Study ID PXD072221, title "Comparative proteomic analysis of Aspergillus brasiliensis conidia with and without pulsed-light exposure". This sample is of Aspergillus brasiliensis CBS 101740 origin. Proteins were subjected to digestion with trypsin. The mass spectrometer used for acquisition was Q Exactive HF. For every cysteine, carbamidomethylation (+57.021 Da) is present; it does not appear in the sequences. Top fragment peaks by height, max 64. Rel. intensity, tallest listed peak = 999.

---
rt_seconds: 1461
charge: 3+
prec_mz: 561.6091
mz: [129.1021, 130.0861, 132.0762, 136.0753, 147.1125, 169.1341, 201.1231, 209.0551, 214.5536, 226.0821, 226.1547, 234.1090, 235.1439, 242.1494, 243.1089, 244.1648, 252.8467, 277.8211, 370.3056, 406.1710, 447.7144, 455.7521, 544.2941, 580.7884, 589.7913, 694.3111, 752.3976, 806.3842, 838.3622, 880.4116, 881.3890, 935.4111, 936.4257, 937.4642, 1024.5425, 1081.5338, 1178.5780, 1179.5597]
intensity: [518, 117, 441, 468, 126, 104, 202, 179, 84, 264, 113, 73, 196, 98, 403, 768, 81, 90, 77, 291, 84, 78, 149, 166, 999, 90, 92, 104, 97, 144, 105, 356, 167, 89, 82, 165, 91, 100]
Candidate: NQYVPGSGEGHALEPK (probable, 90%)
Mods: none; Chemical formula: C73H111N21O25; Calculated mass: 1681.8060 Da; Precursor mass error: -0.3 ppm; Bond coverage: 7 of 15; From protein: Uncharacterized protein (ASPBRDRAFT_197465, A0A1L9UGI8); Location: 193-208; Stretches of unproven order: N1-Q2, G6-S7, G8-E14
Fragment annotation: 147.11: y1; 244.16: y2; 937.46: y9; 1081.53: y11; 1178.58: y12; 589.79: y12 2+; 243.11: b2; 406.17: b3; 129.10: y1-H2O; 130.09: y1-NH3; 226.15: y2-H2O; 580.79: y12-H2O 2+; 226.08: b2-NH3; 136.08: imm(Y)